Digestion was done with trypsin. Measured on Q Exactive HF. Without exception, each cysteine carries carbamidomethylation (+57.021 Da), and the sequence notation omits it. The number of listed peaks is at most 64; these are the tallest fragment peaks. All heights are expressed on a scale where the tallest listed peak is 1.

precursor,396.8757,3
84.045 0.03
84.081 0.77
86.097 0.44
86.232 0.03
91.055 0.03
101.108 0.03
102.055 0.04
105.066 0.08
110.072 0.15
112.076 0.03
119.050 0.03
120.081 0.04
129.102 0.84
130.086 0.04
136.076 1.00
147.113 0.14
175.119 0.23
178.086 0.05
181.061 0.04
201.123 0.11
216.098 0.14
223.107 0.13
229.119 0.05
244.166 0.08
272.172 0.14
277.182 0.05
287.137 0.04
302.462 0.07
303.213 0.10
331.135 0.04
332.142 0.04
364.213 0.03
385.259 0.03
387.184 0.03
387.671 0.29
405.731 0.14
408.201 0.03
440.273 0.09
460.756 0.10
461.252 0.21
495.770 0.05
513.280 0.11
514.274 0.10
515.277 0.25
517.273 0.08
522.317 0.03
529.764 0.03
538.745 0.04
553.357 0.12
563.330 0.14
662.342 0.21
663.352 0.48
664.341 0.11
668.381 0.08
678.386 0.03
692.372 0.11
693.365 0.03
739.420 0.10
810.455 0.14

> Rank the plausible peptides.
* YSQAADLHKR (prob. 99%)

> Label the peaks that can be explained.
84.045 imm. Q-17, 84.081 imm. K-17, 86.097 imm. L/I, 101.108 imm. K, 110.072 imm. H, 136.076 imm. Y, 175.119 y1, 223.107 a2, 277.182 y4^2, 287.137 int. SQA, 303.213 y2, 405.731 y7^2, 440.273 y3, 460.756 y8-18^2, 461.252 y8-17^2, 513.280 y9^2, 553.357 y4, 668.381 y5, 739.420 y6, 810.455 y7

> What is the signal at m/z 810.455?
At m/z 810.455: y7, corresponding to the last 7 residues (AADLHKR), charge 1+.

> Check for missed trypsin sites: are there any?
After K9; 1 in total.